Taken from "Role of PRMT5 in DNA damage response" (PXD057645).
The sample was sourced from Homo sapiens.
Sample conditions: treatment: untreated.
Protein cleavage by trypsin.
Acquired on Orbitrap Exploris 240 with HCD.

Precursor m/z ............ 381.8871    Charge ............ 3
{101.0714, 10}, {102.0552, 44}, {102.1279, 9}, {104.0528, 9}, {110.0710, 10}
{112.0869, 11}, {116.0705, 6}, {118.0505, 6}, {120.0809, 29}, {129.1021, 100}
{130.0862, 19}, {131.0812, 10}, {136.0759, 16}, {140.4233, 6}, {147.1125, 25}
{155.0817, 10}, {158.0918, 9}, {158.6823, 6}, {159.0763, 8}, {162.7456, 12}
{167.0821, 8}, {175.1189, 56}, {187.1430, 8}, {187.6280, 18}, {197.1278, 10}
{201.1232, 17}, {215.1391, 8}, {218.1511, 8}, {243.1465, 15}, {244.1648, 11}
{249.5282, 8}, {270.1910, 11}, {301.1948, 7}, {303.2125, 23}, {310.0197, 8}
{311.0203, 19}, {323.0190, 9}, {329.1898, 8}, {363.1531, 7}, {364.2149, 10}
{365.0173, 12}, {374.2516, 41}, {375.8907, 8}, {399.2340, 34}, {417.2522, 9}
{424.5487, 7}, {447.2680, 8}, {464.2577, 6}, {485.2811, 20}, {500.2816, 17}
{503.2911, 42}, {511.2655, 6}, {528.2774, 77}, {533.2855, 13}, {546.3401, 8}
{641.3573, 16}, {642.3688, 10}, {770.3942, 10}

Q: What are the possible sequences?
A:
  RLEELEAKR (0.99)

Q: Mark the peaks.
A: imm. E = 102.0552 | imm. R-NH3 = 112.0869 | y1-NH3 = 158.0918 | y1 = 175.1189 | y3(2+) = 187.6280 | y4-H2O(2+) = 243.1465 | b2 = 270.1910 | y2 = 303.2125 | y3 = 374.2516 | b3 = 399.2340 | y4-H2O = 485.2811 | a4 = 500.2816 | y4 = 503.2911 | b4 = 528.2774 | b5 = 641.3573 | b6 = 770.3942

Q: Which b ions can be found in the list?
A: b2, b3, b4, b5 and b6.

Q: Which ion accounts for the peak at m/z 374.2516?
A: The m/z 374.2516 peak is y3, meaning the last 3 residues (AKR), charge 1+.